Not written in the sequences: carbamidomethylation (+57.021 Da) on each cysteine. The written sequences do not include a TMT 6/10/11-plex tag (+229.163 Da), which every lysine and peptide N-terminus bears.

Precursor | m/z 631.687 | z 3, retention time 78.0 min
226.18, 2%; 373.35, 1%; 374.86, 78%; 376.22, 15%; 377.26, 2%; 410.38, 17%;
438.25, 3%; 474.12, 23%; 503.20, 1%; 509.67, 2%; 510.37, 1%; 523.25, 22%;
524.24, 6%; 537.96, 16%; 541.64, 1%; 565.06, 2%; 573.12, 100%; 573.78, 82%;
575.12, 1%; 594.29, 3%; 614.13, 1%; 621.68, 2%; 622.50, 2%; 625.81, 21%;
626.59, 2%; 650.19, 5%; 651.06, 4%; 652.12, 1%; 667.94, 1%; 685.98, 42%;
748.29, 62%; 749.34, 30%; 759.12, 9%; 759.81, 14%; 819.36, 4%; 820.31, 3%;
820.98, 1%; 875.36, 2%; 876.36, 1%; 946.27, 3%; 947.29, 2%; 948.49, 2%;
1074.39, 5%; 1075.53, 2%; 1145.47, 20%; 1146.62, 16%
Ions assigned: 376.22: y1 +K, 523.25: y2 +F, 594.29: y3 +A, 748.29: y5 +PG, 374.86: y5(2+), 819.36: y6 +A, 410.38: y6(2+), 503.20: b3 +TTA, 875.36: b7, 438.25: b7(2+), 946.27: b8 +A, 1074.39: b9 +Q, 537.96: b9(2+), 1145.47: b10 +A, 573.12: b10(2+), 650.19: b12(2+) +PG, 685.98: b13(2+) +A, 759.81: b14(2+) +F, 474.12: y7(2+) or b8(2+), 625.81: parent-H2O(3+), 377.26: y1 isotope, 524.24: y2 isotope, 749.34: y5 isotope, 876.36: b7 isotope, 1075.53: b9 isotope, 1146.62: b10 isotope
Top hit: TTASGDLAQAPGAFK - very strong
PTMs: only the fixed ones
Formula: C78[13C]8H139N19[15N]2O26
Calculated mass: 1892.0409 Da
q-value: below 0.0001
Protein: Microtubule-associated protein (Map2, G3UZJ2)
Location: 24-38
Organism: Mus musculus
Observed mass: 1892.039 Da

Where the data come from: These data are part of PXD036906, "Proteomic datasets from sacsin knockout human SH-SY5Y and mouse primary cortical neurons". Taxon: Mus musculus. Cleavage enzyme: trypsin. Fragmentation used: CID. Low-resolution MS/MS; allow 0.5 m/z on fragment masses.